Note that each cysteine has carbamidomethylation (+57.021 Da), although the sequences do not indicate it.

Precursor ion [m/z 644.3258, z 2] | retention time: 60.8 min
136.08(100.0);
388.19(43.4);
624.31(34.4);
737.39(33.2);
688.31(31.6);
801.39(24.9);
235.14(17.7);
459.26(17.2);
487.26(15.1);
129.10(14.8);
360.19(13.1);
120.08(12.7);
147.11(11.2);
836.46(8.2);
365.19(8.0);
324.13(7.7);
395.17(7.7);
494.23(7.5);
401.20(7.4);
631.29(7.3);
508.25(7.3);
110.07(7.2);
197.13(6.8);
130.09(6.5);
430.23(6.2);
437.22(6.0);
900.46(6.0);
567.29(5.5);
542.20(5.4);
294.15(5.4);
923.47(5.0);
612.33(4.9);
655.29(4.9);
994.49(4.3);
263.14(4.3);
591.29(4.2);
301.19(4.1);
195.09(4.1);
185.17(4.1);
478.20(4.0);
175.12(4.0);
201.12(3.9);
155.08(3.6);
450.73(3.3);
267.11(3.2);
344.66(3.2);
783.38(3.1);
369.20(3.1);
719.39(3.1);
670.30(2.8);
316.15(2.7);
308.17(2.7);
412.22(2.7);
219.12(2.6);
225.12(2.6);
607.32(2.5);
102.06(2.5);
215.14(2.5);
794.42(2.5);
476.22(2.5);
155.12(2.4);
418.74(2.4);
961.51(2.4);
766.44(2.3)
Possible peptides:
1. (pyro)-QLYVLGHEAM(ox)K (99%)
Modified residues: cyclisation to pyroglutamate on the N-terminus and oxidation on M10
Molecular formula: C58H90N14O17S
Precursor error: +3.2 ppm
Taxon: Homo sapiens
Precursor neutral mass: 1286.637 Da
Order not fixed by the main ion series: Q1-L2
Peaks accounted for:
102.06	Imm-E
110.07	Imm-H
129.10	y(1)-H2O+
130.09	y(1)-NH3+
136.08	Imm-Y
147.11	y(1)+
195.09	GH internal
197.13	a(2)+
225.12	b(2)+
235.14	YV-CO internal
263.14	YV internal
267.11	HE internal
294.15	y(2)+
301.19	y(3)-CH4SO+
308.17	LGH internal
316.15	y(5)++
324.13	GHE internal
344.66	y(6)++
360.19	a(3)+
365.19	y(3)+
369.20	y(7)-CH4SO++
388.19	b(3)+
395.17	GHEA internal
401.20	y(7)++
418.74	y(8)-CH4SO++
430.23	y(4)-CH4SO+
437.22	LGHE internal
450.73	y(8)++
459.26	a(4)+
476.22	y(4)-H2O+
487.26	b(4)+
494.23	y(4)+
567.29	y(5)-CH4SO+
612.33	prec-CH4SO++
624.31	y(6)-CH4SO+
631.29	y(5)+
670.30	y(6)-H2O+
688.31	y(6)+
737.39	y(7)-CH4SO+
783.38	y(7)-H2O+
794.42	b(7)+
801.39	y(7)+
836.46	y(8)-CH4SO+
900.46	y(8)+
923.47	b(8)+
994.49	b(9)+

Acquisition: The sample material stems from Homo sapiens. The sample: strain: VCaP; material: prostate cancer cell line. Proteolysis was carried out with trypsin. Instrument used: Q Exactive Plus. Fragmentation used: HCD.